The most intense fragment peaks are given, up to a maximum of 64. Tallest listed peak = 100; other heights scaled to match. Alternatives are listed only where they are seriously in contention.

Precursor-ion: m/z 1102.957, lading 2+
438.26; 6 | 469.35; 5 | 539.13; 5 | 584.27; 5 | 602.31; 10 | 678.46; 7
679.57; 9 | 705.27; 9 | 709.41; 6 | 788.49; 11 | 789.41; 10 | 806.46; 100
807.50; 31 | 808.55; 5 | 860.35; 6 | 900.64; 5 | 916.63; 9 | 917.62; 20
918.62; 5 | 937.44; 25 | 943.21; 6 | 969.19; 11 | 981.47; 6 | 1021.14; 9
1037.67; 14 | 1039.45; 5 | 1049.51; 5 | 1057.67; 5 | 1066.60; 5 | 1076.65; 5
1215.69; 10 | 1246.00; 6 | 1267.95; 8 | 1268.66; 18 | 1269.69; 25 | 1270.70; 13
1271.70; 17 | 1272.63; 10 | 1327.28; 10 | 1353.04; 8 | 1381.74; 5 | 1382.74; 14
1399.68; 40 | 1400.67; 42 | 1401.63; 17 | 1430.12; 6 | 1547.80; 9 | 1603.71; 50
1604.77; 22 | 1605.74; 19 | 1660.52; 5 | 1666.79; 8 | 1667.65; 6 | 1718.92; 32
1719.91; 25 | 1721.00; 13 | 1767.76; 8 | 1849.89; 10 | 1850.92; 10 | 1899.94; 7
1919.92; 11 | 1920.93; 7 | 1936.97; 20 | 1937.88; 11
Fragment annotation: 438.26 y3, 709.41 y6, 806.46 y7, 1049.51 y9, 1269.69 y11, 1400.67 y12, 1547.80 y13, 1604.77 y14, 1718.92 y15, 1849.89 y16, 1936.97 y17, 969.19 y17^2+, 1037.67 y18^2+, 1271.70 b11, 1399.68 b12, 1666.79 b15, 1767.76 b16, 917.62 y8-17, 1382.74 y12-18, 1919.92 y17-17, 469.35 b4-18, 584.27 b5-17, 1381.74 b12-18, 788.49 b7-17 or y7-18, 916.63 y8-18 or y16-18^2+, 807.50 y7 isotope, 918.62 y8-17 isotope, 1270.70 y11 isotope, 1272.63 b11 isotope, 1401.63 y12 isotope, 1605.74 y14 isotope, 1667.65 b15 isotope, 1719.91 y15 isotope, 1850.92 y16 isotope, 1920.93 y17-17 isotope, 1937.88 y17 isotope
Plausible peptides:
* MHSMNGFMYGN[Deamidated]QPGLTMC[Carbamidomethyl]K (0.75)
* MHSMNGFMYGNQ[Deamidated]PGLTMC[Carbamidomethyl]K (0.15)
* MHSMN[Deamidated]GFMYGNQPGLTMC[Carbamidomethyl]K (0.10)
Protein match: Ceruloplasmin (CP, P00450); Neutral mass: 2203.899 Da

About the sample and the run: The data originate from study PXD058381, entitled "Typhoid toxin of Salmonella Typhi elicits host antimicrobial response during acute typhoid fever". The sample derives from Homo sapiens. Experimental condition: material: blood plasma, immunodepleted of 14 abundant proteins. Cleavage enzyme: trypsin. Instrument and fragmentation method: LTQ Orbitrap Elite, CID. Expect fragment mass errors of up to 0.5 m/z.